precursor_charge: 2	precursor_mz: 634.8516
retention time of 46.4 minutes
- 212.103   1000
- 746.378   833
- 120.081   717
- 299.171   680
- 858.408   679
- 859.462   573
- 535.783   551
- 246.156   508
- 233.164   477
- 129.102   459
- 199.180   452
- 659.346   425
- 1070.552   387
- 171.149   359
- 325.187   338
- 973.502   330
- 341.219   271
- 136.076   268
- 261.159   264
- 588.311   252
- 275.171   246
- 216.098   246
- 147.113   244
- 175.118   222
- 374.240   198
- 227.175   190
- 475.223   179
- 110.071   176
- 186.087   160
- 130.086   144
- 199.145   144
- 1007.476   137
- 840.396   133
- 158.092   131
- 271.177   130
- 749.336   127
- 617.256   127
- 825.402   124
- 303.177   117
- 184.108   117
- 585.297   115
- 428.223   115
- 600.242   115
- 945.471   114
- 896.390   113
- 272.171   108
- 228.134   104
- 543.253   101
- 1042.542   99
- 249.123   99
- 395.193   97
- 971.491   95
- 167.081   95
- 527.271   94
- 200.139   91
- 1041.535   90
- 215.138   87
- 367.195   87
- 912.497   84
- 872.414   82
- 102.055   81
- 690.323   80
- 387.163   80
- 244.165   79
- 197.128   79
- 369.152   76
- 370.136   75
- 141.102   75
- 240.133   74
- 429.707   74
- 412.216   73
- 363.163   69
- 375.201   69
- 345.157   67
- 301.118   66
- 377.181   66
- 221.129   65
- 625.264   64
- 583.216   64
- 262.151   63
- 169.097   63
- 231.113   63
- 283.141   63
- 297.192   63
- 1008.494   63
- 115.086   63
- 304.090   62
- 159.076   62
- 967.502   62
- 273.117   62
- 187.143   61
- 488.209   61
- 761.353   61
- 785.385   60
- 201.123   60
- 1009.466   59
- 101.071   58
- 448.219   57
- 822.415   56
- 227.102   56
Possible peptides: {"VVPNLSALNDAR": "99%"}
Mods: none; Error: +0.2 ppm; Bond coverage: 9 of 11; Order not fixed by the main ion series: N9-D10
Assignments:
- 746.378: y7
- 299.171: int ALN
- 859.462: y8
- 535.783: y10^2
- 246.156: y2
- 659.346: y6
- 1070.552: y10
- 171.149: a2
- 325.187: int PNL
- 973.502: y9
- 588.311: y5
- 175.118: y1
- 475.223: y4
- 199.145: b2
- 158.092: y1-NH3
- 527.271: y10-NH3^2
- 412.216: int PNLS

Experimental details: The sample originates from Maribacter sp. MAR_2009_72. The proteins were cleaved with trypsin. Spectra from Q Exactive HF, fragmentation method HCD.